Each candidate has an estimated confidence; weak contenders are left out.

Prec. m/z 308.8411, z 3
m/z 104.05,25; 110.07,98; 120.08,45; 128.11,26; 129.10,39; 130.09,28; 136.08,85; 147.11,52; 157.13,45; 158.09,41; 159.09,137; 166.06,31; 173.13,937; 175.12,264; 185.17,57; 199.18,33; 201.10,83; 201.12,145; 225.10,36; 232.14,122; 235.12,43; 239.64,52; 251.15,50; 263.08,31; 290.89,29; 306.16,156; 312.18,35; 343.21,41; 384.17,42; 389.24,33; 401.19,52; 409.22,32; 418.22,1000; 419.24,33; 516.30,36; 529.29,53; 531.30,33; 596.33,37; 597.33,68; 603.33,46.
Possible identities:
  ALHSPLMR: almost certain
Modified residues: none; Calculated monoisotopic mass: 923.5011 Da; Error: +0.4 ppm; Share of listed intensity explained: 18%; Protein's organism: Gallus gallus; Measured neutral mass: 923.501 Da; Specificity: one end was not made by the enzyme; Order not fixed by the main ion series: A1-H3
Assigned peaks: M immonium at 104.05, H immonium at 110.07, a2 at 157.13, y1-NH3 at 158.09, y1 at 175.12, y2 at 306.16, b4 at 409.22, y3 at 419.24, y4 at 516.30, y5 at 603.33

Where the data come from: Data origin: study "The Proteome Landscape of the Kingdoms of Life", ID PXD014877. The protein sample was treated with trypsin for digestion. Spectra were recorded on Q Exactive using HCD fragmentation.